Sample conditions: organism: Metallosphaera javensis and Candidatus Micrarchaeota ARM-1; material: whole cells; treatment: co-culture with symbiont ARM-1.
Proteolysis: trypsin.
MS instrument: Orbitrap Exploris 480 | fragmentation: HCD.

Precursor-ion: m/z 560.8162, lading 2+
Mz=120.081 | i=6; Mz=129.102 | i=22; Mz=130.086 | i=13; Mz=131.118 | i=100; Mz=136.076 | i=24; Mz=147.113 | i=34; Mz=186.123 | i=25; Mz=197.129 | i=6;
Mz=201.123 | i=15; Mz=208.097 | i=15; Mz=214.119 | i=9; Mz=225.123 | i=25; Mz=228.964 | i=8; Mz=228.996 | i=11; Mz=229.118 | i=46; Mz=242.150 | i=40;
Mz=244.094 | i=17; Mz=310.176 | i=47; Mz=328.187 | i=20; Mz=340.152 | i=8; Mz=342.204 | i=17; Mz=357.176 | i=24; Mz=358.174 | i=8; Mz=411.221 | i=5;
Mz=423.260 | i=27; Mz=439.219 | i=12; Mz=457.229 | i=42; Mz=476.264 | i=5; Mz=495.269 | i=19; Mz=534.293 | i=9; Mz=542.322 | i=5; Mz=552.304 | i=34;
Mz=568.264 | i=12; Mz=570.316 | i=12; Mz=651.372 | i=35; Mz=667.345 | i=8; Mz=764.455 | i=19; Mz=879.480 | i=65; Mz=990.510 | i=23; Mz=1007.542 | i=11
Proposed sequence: LQDIVELYK, confident
Modified residues: none
Calculated mass: 1119.6176 Da
Precursor mass error: +0.2 ppm
Share of listed intensity explained: 72%
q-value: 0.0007
Order not shown by the fragments: none
Fragment annotation:
Mz=120.081 | i=6 | ann=?; Mz=129.102 | i=22 | ann=y1-H2O; Mz=130.086 | i=13 | ann=y1-NH3; Mz=131.118 | i=100 | ann=?; Mz=136.076 | i=24 | ann=imm(Y); Mz=147.113 | i=34 | ann=y1; Mz=186.123 | i=25 | ann=?; Mz=197.129 | i=6 | ann=?;
Mz=201.123 | i=15 | ann=int DI-CO; Mz=208.097 | i=15 | ann=?; Mz=214.119 | i=9 | ann=?; Mz=225.123 | i=25 | ann=b2-NH3; Mz=228.964 | i=8 | ann=?; Mz=228.996 | i=11 | ann=?; Mz=229.118 | i=46 | ann=int DI; Mz=242.150 | i=40 | ann=b2;
Mz=244.094 | i=17 | ann=int QD; Mz=310.176 | i=47 | ann=y2; Mz=328.187 | i=20 | ann=int DIV; Mz=340.152 | i=8 | ann=b3-NH3; Mz=342.204 | i=17 | ann=int IVE; Mz=357.176 | i=24 | ann=b3; Mz=358.174 | i=8 | ann=?; Mz=411.221 | i=5 | ann=?;
Mz=423.260 | i=27 | ann=y3; Mz=439.219 | i=12 | ann=?; Mz=457.229 | i=42 | ann=int DIVE; Mz=476.264 | i=5 | ann=?; Mz=495.269 | i=19 | ann=y8-H2O++; Mz=534.293 | i=9 | ann=y4-H2O; Mz=542.322 | i=5 | ann=?; Mz=552.304 | i=34 | ann=y4;
Mz=568.264 | i=12 | ann=?; Mz=570.316 | i=12 | ann=?; Mz=651.372 | i=35 | ann=y5; Mz=667.345 | i=8 | ann=?; Mz=764.455 | i=19 | ann=y6; Mz=879.480 | i=65 | ann=y7; Mz=990.510 | i=23 | ann=y8-NH3; Mz=1007.542 | i=11 | ann=y8